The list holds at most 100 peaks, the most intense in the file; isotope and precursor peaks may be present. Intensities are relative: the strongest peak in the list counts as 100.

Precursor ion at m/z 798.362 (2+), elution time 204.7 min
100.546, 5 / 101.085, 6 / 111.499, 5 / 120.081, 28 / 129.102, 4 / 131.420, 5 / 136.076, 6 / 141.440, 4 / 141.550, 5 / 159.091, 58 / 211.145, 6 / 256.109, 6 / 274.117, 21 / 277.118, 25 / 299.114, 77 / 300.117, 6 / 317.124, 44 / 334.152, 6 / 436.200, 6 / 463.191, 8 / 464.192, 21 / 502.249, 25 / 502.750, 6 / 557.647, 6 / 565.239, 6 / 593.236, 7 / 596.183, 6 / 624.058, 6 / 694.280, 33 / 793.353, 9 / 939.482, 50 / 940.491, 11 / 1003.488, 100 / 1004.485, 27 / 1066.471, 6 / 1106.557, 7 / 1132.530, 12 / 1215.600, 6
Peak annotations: {"565.239": "y4", "694.280": "y5 +E", "793.353": "y6 +V", "1003.488": "y8 +PL", "502.249": "y8++", "1132.530": "y9 +E", "317.124": "b2 +(+43.01)-SW", "464.192": "b3 +F", "593.236": "b4 +E", "1215.600": "y10-CH4SO", "299.114": "b2-H2O", "436.200": "a3", "211.145": "internal PL", "277.118": "internal FE", "334.152": "internal WF", "120.081": "imm. F", "159.091": "imm. W", "300.117": "b2-H2O iso1", "502.750": "y8++ iso1", "1004.485": "y8 iso1"}
Interpretation: (+43.01)-SWFEPLVEDM(+15.99)QR (90%)
Elemental formula: C70H102N18O23S | Bonds covered: 6 of 11 | Measured neutral mass: 1594.709 Da

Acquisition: organism=Macaca mulatta. Sample conditions: material: cerebrospinal fluid. The protease here was trypsin. The spectra come from Q Exactive, and fragmentation was by HCD.